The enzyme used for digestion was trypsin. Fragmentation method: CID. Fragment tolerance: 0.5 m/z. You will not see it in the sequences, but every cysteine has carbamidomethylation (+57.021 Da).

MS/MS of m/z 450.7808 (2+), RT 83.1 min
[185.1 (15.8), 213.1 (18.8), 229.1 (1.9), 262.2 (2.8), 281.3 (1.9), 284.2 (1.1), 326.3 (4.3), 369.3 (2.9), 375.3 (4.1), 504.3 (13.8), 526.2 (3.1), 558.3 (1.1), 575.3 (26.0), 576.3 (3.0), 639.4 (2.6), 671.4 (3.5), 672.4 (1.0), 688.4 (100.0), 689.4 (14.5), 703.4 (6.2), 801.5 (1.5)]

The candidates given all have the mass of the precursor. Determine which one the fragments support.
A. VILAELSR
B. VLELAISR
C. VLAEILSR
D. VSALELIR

A: VILAELSR. Count the b and y ions that match: 10 for A, 7 for B, 8 for C and 1 for D.

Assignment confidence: very strong
Labelled peaks: 185.1 [a2] | 213.1 [b2] | 262.2 [y2] | 326.3 [b3] | 369.3 [a4] | 375.3 [y3] | 504.3 [y4] | 526.2 [b5] | 558.3 [y5-NH3] | 575.3 [y5] | 576.3 [y5 isotope] | 639.4 [b6] | 671.4 [y6-NH3] | 672.4 [y6-NH3 isotope] | 688.4 [y6] | 689.4 [y6 isotope] | 801.5 [y7]